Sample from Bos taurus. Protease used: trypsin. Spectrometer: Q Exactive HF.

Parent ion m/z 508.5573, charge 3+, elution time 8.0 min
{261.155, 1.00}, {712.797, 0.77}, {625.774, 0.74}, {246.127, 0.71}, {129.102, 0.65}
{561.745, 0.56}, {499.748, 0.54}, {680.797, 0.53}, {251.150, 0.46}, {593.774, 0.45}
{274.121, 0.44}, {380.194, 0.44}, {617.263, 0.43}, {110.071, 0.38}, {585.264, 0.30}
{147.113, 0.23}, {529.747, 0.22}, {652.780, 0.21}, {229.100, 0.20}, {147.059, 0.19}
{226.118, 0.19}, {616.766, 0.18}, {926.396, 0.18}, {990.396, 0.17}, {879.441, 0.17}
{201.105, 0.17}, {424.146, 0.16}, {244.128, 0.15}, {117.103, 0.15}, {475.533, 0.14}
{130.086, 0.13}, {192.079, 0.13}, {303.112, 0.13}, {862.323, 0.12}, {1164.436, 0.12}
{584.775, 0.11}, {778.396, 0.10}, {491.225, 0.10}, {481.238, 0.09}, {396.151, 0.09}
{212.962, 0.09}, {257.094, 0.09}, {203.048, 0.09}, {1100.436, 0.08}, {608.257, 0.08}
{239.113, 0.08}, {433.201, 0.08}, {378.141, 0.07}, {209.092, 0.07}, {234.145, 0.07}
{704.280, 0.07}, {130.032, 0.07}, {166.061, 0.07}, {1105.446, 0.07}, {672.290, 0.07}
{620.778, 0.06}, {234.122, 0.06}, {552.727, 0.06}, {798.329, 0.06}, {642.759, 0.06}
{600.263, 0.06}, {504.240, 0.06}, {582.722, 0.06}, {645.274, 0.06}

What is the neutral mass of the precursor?
In daltons, 1522.650, from (m/z − 1.00728) × 3.

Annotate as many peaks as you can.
{"261.155": "y2+", "712.797": "y12++", "625.774": "y11++", "246.127": "a2+", "129.102": "y1-H2O+", "561.745": "y10++", "680.797": "y12-CH4SO++", "593.774": "y11-CH4SO++", "274.121": "b2+", "617.263": "y11-NH3++", "147.113": "y1+", "529.747": "y10-CH4SO++", "616.766": "y11-H2O++", "244.128": "y2-NH3+", "475.533": "y12+++", "130.086": "y1-NH3+", "303.112": "int. C(pam)Q", "433.201": "y4+", "704.280": "y12-NH3++", "1105.446": "y10-NH3+", "504.240": "y5+"}

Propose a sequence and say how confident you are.
VC(pam)QGEREM(ox)AGDNK
Match probability: 99%
Alternatives: none found